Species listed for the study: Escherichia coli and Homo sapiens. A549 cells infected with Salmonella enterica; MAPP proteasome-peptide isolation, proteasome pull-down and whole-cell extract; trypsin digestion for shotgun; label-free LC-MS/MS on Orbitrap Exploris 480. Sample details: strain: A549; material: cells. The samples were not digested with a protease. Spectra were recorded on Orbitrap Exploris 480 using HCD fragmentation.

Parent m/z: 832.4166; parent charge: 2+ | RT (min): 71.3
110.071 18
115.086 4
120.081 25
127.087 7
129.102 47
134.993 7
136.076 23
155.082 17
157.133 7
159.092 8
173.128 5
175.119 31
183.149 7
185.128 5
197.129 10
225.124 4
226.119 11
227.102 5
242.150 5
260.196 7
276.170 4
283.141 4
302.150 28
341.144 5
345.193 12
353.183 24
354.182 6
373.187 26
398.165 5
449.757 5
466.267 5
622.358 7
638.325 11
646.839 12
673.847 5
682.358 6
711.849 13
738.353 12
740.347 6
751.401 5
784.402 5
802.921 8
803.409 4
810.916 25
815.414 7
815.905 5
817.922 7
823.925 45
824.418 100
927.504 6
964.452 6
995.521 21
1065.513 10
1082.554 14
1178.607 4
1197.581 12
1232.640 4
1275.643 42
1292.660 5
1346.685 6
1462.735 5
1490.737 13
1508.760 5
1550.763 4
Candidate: IAGPQDSPFEGGTFKL
Reliability: very strong
Lower-ranked matches: none
Mods: none
Molecular formula: C76H114N18O24
Calculated monoisotopic mass: 1662.8253 Da
Error: -4.0 ppm
Explained intensity: 16%
Source protein: Ubiquitin-conjugating enzyme E2 N (UBE2N, P61088)
Protein's organism: Homo sapiens
Neutral mass: 1662.819 Da
Residues the ladder does not order: P4-Q5, P8-F9, G11-F14, K15-L16
Annotation:
imm. F: 120.08
a2: 157.13
b2: 185.13
b3: 242.15
y2: 260.20
y6: 622.36
y13(2+): 711.85
y7: 751.40
y9: 995.52
y10-NH3: 1065.51
y10: 1082.55
y11: 1197.58
y15: 1550.76
Further peaks fit a co-eluting peptide: PGFAPLTSRGSQQYR [z=2] - b2 155.08, y1 175.12, b3 302.15, b4 373.19, y6 738.35, b9 927.50, b14 1490.74